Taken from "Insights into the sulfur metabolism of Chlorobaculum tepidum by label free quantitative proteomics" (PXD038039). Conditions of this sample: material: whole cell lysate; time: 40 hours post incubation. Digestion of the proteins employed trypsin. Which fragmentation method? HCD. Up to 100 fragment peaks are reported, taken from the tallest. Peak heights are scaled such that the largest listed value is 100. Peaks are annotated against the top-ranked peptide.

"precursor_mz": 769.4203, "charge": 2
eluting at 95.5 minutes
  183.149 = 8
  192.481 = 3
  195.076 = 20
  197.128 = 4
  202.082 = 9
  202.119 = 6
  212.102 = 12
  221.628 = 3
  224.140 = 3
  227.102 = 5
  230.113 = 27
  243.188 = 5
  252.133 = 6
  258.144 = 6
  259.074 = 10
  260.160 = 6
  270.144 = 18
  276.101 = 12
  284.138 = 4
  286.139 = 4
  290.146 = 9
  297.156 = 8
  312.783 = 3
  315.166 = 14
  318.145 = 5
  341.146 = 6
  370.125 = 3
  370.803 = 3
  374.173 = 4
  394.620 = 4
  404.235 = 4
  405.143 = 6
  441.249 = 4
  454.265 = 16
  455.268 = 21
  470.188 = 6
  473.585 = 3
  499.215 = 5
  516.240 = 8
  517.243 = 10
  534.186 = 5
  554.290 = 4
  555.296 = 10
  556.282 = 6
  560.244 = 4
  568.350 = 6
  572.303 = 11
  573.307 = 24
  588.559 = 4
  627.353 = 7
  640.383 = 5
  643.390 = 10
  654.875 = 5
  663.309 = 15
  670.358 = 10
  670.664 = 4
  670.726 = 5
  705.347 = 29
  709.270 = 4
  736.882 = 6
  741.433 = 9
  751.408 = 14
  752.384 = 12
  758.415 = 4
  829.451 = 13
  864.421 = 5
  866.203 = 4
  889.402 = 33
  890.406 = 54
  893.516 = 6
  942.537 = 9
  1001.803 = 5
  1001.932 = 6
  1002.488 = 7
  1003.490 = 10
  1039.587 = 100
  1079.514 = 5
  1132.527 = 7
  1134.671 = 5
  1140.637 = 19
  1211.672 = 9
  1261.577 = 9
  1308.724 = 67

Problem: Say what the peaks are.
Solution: 260.160 is y2 +IQ; 643.390 is y5 +RVQ; 758.415 is y6 +D; 829.451 is y7 +A; 942.537 is y8 +L; 1039.587 is y9 +P; 1140.637 is y10 +T; 1211.672 is y11 +A; 1308.724 is y12 +P; 230.113 is b2 +TQ; 212.102 is b2-H2O; 202.119 is a2; 252.133 is int PAT-H2O; 270.144 is int PAT; 297.156 is int QPA

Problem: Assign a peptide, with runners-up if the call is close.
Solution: TQPATPLADRVQIQ
P(correct): 99%
Competing matches: -
Likely co-fragmented peptide: M(ox)QEELPEFPEDR (2+), giving 276.101 is b2; 290.146 is y2; 405.143 is b3; 516.240 is y4; 534.186 is b4; 663.309 is y5; 889.402 is y7; 1002.488 is y8